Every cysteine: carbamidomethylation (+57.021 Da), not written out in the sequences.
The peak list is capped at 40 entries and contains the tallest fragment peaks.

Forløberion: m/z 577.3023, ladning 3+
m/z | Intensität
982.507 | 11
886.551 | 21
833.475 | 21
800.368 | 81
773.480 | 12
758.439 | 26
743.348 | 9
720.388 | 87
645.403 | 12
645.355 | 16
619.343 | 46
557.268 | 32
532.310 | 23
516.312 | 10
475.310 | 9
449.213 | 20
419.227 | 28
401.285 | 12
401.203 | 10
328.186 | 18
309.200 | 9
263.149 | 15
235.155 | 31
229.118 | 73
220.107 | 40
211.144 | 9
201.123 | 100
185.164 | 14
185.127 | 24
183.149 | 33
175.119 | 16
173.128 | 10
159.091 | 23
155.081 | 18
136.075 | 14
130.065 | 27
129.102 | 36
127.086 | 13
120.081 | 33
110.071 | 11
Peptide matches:
1. FR(+10)QDWGPITSISFR(+10) (confident, 99%)
Mods: a heavy SILAC label on R2 and a heavy SILAC label on R14; Calculated mass: 1728.8851 Da; Explained intensity: 58%; Backbone bonds with an ion: 9 of 13; Organism: Homo sapiens; Precursor neutral mass: 1728.885 Da; Stretches of unproven order: F1-D4, S12-F13
Matched peaks: 120.08 [imm. F], 127.09 [int(GP-CO)], 155.08 [int(GP)], 159.09 [imm. W], 173.13 [int(SI-CO)], 183.15 [int(PI-CO)], 185.13 [y(1)], 201.12 [int(SI)], 211.14 [int(PI)], 419.23 [y(3)], 449.21 [b(7)^2], 532.31 [y(4)], 557.27 [b(4)], 619.34 [y(5)], 720.39 [y(6)], 743.35 [b(5)], 800.37 [b(6)], 833.48 [y(7)]

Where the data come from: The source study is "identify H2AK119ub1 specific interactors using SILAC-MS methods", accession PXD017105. In terms of species, the sample is from Homo sapiens. Sample conditions: strain: HEK293T; material: nuclear extract pull-down; extract: mononucleosome pull-down, in-gel digest; bait: H2AK119ub1 mononucleosome and unmodified H2A mononucleosome mixed. The peptides result from digestion with trypsin. Instrument: Q Exactive (fragmentation by HCD).